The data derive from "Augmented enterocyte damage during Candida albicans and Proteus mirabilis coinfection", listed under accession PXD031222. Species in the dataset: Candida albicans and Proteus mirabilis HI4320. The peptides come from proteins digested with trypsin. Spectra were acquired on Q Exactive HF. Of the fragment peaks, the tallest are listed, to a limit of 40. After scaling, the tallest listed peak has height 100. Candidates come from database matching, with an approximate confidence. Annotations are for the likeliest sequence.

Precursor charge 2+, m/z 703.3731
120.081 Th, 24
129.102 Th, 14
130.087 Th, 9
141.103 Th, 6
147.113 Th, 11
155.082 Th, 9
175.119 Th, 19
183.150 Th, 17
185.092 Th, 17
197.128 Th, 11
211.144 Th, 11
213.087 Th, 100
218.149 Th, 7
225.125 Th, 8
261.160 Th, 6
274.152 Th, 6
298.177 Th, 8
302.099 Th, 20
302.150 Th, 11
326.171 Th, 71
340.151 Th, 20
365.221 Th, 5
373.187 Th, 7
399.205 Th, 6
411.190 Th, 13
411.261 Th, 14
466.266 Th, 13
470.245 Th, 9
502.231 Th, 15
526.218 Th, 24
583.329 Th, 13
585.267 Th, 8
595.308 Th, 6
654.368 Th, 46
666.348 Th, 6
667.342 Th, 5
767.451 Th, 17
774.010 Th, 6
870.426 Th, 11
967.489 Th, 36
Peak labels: 147.113 y1 +K, 218.149 y2 +A, 365.221 y3 +F, 466.266 y4 +T, 595.308 y5 +E, 666.348 y6 +A, 967.489 y9 +PGF, 211.144 b2 +LP, 326.171 b3 +D, 129.102 y1-H2O, 130.087 y1-NH3, 183.150 a2, 298.177 a3, 302.150 int PGF, 373.187 int PGFA, 502.231 int PGFAE, 120.081 immonium F
Best hit: LPDLPGFAETFAK
Match probability: 99%
Mods: none; Chemical formula: C67H100N14O19; Theoretical neutral mass: 1404.7289 Da; Protein's organism: Proteus mirabilis; Neutral mass: 1404.732 Da; Order taken from the database: L1-P2, P5-F7